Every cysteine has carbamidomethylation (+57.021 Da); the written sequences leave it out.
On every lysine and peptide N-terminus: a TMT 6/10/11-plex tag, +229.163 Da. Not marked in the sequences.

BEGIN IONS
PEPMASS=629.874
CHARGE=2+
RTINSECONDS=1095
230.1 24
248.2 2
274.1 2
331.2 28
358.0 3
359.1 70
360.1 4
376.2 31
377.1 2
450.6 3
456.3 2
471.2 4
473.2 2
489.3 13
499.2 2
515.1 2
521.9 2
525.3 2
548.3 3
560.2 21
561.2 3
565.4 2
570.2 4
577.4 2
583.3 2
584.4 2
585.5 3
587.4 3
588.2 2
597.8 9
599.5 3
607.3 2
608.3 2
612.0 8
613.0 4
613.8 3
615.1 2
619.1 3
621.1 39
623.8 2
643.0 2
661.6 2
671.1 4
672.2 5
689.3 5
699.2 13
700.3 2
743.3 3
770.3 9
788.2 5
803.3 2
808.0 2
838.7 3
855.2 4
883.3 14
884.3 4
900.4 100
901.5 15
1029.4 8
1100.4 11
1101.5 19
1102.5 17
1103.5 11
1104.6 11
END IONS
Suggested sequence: EPNEALK
Confidence: confident
Also possible: none
Modified residues: only the fixed ones; Calculated monoisotopic mass: 1257.7334 Da; Matched intensity: 65%; Species: Homo sapiens; Neutral mass: 1257.733 Da
Fragment ions: y1 at 376.2 | y2 at 489.3 | y3 at 560.2 | y4 at 689.3 | y6 at 900.4 | y6++ at 450.6 | b1 at 359.1 | b3 at 570.2 | b4 at 699.2 | b5 at 770.3 | b6 at 883.3 | y2-H2O at 471.2 | a1 at 331.2 | prec-H2O++ at 621.1 | b1 13C at 360.1 | y1 13C at 377.1 | y3 13C at 561.2 | b4 13C at 700.3 | b6 13C at 884.3 | y6 13C at 901.5

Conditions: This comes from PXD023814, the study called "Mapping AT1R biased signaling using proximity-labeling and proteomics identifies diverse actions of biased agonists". Sample species: Homo sapiens. The sample: material: cells (streptavidin-enriched proximity-labeled proteins); genotype: doxycycline-inducible AT1R-APEX overexpression; extract: biotin-streptavidin enrichment; method: TMT multiplexed labeling, Orbitrap. Proteins were digested with trypsin. The spectra were recorded with CID fragmentation. Expect fragment mass errors of up to 0.5 m/z.